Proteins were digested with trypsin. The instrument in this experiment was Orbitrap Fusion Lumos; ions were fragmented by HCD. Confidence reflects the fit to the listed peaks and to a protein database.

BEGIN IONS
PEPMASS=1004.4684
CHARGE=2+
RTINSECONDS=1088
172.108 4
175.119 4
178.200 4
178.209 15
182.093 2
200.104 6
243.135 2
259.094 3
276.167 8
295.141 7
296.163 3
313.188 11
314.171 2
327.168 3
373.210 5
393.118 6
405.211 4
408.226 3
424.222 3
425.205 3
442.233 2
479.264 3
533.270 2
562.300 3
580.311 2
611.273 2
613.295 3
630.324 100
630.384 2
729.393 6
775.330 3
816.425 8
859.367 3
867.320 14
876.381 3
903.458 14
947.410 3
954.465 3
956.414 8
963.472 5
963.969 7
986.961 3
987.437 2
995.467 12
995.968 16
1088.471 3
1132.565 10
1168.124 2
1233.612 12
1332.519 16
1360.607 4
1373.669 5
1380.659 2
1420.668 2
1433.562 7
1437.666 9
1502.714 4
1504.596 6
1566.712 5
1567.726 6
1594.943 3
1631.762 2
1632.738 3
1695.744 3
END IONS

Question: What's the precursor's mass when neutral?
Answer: (m/z − 1.00728) × 2 = 2006.922 Da.

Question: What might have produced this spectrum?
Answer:
1. QALEEGM(ox)TQTSSVPQETR (secure, 99%)

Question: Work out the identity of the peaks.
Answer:
172.108	a2
175.119	y1
182.093	b2-H2O
200.104	b2
243.135	internal LE
259.094	internal EE
276.167	y2
296.163	b3-NH3
313.188	b3
314.171	internal ALE
405.211	y3
424.222	b4-H2O
425.205	b4-NH3
442.233	b4
533.270	y4
611.273	b6-NH3
613.295	y5-NH3
630.324	y5
729.393	y6
775.330	b7
816.425	y7
876.381	b8
903.458	y8
995.467	precursor-H2O++
995.968	precursor-NH3++
1088.471	b10-NH3
1132.565	y10
1233.612	y11
1360.607	b13-H2O
1373.669	y13-CH4SO
1380.659	y12
1437.666	y13
1502.714	y14-CH4SO
1566.712	y14
1567.726	y14 iso1
1631.762	y15-CH4SO
1695.744	y15

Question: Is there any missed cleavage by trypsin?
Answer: No.